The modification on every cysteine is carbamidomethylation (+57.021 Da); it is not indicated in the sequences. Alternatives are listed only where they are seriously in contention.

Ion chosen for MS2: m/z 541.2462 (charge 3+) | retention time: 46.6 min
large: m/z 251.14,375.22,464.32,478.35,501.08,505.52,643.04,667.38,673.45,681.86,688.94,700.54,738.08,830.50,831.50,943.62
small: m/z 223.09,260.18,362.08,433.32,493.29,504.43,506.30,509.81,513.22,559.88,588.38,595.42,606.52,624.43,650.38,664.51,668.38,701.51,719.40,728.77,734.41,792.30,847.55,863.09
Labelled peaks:
260.18,y2
375.22,y3
433.32,b3
464.32,y7-H2O^2+
478.35,b7^2+
504.43,y4
513.22,b4-NH3
559.88,b8^2+
595.42,y9^2+
624.43,b9^2+
664.51,y10-H2O^2+
667.38,y5
668.38,y5 isotope
673.45,y10^2+
681.86,b10^2+
738.08,y11^2+
792.30,b6
830.50,y6
831.50,y6 isotope
Candidates, best first:
1. FERPM[Oxidation]DYYEDLK	99%
Modifications: oxidation on M5 | Calculated monoisotopic mass: 1620.7130 Da | Precursor error: +2.3 ppm | Share of listed intensity explained: 62% | Bonds covered: 8 of 11 | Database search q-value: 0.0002

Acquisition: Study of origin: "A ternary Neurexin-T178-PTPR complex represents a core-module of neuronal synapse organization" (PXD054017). Species listed for the study: Mus musculus and Rattus norvegicus. Proteolytic enzyme: trypsin. Fragmentation method: CID. MS2 resolution: low (0.5 m/z tolerance).